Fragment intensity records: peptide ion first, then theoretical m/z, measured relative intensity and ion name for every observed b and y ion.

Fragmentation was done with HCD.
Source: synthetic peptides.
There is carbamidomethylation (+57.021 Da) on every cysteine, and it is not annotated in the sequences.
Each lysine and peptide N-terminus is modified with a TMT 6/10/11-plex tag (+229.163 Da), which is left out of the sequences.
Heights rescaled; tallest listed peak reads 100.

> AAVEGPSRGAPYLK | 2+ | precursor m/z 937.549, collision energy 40
	301.21/64 (b1)
	372.24/100 (b2)
	376.28/77 (y1)
	471.31/57 (b3)
	489.36/31 (y2)
	563.31/4 (b10++)
	600.36/65 (b4)
	637.87/50 (y10++)
	652.42/4 (y3)
	657.38/29 (b5)
	693.37/8 (b12++)
	702.40/4 (y11++)
	749.48/83 (y4)
	787.45/5 (y13++)
	820.51/10 (y5)
	841.46/8 (b7)
	877.53/34 (y6)
	997.56/16 (b8)
	1054.58/6 (b9)
	1125.62/10 (b10)
	1217.72/8 (y9)
	1274.74/39 (y10)
	1385.74/12 (b12)
	1403.78/18 (y11)
	1498.82/5 (b13)
	1502.85/9 (y12)
	1573.89/12 (y13)

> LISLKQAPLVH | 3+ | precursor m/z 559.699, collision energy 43
	156.08/100 (y1)
	255.15/12 (y2)
	343.25/18 (b1)
	456.34/14 (b2)
	465.28/2 (y4)
	507.36/44 (b5++)
	543.37/18 (b3)
	571.39/81 (b6++)
	606.91/77 (b7++)
	655.43/13 (b8++)
	656.45/8 (b4)
	711.98/12 (b9++)
	1013.71/2 (b5)
	1141.77/2 (b6)
	1212.81/1 (b7)

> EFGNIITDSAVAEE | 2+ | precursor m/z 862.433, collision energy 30
	148.06/20 (y1)
	277.10/12 (y2)
	348.14/16 (y3)
	359.21/6 (b1)
	447.21/5 (y4)
	677.35/32 (b4)
	790.43/100 (b5)
	903.51/91 (b6)
	1004.56/20 (b7)
	1119.59/16 (b8)
	1206.62/10 (b9)
	1277.66/25 (b10)
	1376.73/16 (b11)
	1447.76/6 (b12)

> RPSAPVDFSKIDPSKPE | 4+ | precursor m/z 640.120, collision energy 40
	148.06/2 (y1)
	193.64/2 (b1++)
	242.17/1 (b2++)
	245.11/35 (y2)
	285.68/5 (b3++)
	321.20/9 (b4++)
	369.73/9 (b5++)
	386.27/14 (b1)
	393.73/2 (y5++)
	419.26/5 (b6++)
	476.77/67 (b7++)
	515.30/9 (b10+++)
	550.31/3 (b8++)
	553.00/6 (b11+++)
	570.36/4 (b3)
	591.34/100 (b12+++)
	593.82/4 (b9++)
	602.37/12 (y3)
	607.35/1 (y12+++)
	686.42/2 (y8++)
	689.40/8 (y4)
	729.93/3 (y9++)
	772.45/7 (b10++)
	786.46/71 (y5)
	803.47/5 (y10++)
	829.00/2 (b11++)
	837.51/1 (b6)
	860.98/2 (y11++)
	886.51/12 (b12++)
	901.48/6 (y6)
	952.54/9 (b7)
	1014.57/2 (y7)
	1186.64/2 (b9)